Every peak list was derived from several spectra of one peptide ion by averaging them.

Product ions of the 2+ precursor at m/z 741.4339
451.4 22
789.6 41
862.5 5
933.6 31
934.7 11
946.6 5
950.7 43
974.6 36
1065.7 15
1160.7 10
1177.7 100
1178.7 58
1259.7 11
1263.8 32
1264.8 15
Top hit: [+304.2054]-LDC[+57.0215]PAIGK[+304.2054]
Confidence: probable
Modified residues: an iTRAQ 8-plex tag on the N-terminus, carbamidomethylation on C3 and an iTRAQ 8-plex tag on K8; Molecular formula: C51[13C]14H112N16[15N]2O18S; Source protein: Heat shock 70 kDa protein 7, chloroplastic (HSP70-7, Q9LTX9)
Fragment matches: y1 = 451.4, y5 = 789.6, b6 = 974.6, a6 = 946.6

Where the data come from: The sample was taken from Arabidopsis thaliana. Peptides were fragmented with CID. Fragment masses are of low resolution, good to about 0.5 m/z.